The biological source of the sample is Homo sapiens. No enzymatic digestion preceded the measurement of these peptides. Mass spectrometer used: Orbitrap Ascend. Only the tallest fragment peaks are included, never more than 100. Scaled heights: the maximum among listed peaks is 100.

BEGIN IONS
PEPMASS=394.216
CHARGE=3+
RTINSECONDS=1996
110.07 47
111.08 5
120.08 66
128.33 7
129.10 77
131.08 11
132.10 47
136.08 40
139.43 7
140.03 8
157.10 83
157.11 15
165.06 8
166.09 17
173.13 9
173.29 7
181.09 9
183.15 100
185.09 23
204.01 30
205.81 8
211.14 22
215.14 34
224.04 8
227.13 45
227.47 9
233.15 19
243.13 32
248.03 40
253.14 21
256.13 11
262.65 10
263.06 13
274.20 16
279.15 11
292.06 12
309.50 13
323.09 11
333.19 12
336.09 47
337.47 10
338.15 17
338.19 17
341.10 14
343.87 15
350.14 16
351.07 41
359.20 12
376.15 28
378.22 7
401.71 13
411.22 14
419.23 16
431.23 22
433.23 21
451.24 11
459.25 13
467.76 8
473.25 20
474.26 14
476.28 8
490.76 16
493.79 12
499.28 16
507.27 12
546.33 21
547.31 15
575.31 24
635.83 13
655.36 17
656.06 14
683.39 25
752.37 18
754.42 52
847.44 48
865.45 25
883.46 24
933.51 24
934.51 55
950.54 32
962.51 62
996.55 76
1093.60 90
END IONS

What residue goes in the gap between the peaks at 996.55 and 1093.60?
The spacing comes out at 97.05. That corresponds to proline (P), residue mass 97.05.

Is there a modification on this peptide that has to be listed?
No modifications to list.

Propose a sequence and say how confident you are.
- SPLEAHKANTL (prob. 99%)

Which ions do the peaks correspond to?
immonium H at 110.07; y1 at 132.10; a2 at 157.10; b2 at 185.09; y2-H2O at 215.14; y2 at 233.15; y6-H2O 2+ at 333.19; internal-EAH at 338.15; internal-PLEA at 411.22; y8-H2O 2+ at 433.23; internal-HKAN at 451.24; y5 at 546.33; y10 2+ at 547.31; y6 at 683.39; y7 at 754.42; y8-H2O at 865.45; y8 at 883.46; y9 at 996.55; y10 at 1093.60

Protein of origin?
Splicing factor 3B subunit 3 (SF3B3, Q15393), residues 156 to 166.

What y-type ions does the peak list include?
y1, y2, y5, y6, y7, y8, y9 and y10.